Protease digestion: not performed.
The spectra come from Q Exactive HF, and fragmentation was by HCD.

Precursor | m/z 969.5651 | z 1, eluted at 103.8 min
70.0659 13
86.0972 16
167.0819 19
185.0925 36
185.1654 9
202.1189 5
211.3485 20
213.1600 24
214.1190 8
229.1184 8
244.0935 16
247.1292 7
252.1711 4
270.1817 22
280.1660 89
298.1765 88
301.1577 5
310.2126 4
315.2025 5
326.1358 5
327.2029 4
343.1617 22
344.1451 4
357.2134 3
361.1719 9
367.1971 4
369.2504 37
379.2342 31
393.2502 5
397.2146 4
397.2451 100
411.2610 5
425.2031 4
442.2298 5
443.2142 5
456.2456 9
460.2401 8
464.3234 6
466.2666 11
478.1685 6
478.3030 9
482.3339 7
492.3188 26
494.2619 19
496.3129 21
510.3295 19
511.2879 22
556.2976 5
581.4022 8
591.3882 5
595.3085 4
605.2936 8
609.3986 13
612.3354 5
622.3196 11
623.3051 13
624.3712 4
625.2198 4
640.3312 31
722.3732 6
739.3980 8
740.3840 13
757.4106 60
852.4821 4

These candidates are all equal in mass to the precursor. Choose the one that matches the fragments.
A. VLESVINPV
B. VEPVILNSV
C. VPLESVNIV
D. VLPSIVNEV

VLPSIVNEV, option D. b and y ions matched: 3 for A, 2 for B, 3 for C and 10 for D.

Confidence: 99%
Ions assigned: 70.0659 -> immonium P; 86.0972 -> immonium L/I; 185.1654 -> a2; 213.1600 -> b2; 229.1184 -> y2-H2O; 247.1292 -> y2; 280.1660 -> LPS-H2O internal; 298.1765 -> LPS internal; 310.2126 -> b3; 327.2029 -> IVN internal; 343.1617 -> y3-H2O; 361.1719 -> y3; 369.2504 -> a4; 379.2342 -> b4-H2O; 397.2451 -> b4; 411.2610 -> LPSI internal; 442.2298 -> y4-H2O; 443.2142 -> y4-NH3; 456.2456 -> IVNE internal; 460.2401 -> y4; 482.3339 -> a5; 492.3188 -> b5-H2O; 510.3295 -> b5; 511.2879 -> PSIVN internal; 556.2976 -> y5-NH3; 581.4022 -> a6; 591.3882 -> b6-H2O; 609.3986 -> b6; 640.3312 -> PSIVNE internal; 739.3980 -> y7-H2O; 740.3840 -> y7-NH3; 757.4106 -> y7; 852.4821 -> b8